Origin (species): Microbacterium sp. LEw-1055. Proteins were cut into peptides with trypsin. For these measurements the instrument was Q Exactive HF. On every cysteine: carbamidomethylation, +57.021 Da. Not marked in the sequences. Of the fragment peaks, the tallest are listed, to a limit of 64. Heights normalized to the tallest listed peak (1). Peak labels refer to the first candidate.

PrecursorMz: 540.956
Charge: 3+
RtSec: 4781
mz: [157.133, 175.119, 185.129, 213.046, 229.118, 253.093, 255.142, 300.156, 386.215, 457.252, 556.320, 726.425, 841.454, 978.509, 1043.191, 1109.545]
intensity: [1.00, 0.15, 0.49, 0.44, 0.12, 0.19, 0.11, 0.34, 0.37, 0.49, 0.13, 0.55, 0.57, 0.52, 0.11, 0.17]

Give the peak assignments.
y1+ 175.119
y4+ 386.215
y5+ 457.252
y6+ 556.320
y8+ 726.425
y9+ 841.454
y10+ 978.509
y11+ 1109.545
b2+ 185.129
y2-NH3+ 255.142
a2+ 157.133
internal LD 229.118
internal HD 253.093
internal ALD 300.156

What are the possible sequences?
LALDVMHDGLVAGGPR
How sure: near certain, 99%

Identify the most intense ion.
The ion observed at m/z 157.133 is a2+. It represents the first 2 residues (LA), charge 1+, minus CO.

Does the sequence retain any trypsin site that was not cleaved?
The peptide contains none.

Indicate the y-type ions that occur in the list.
y1, y4, y5, y6, y8, y9, y10 and y11.

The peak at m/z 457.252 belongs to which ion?
It is y5+ at m/z 457.252: the last 5 residues (AGGPR), charge 1+.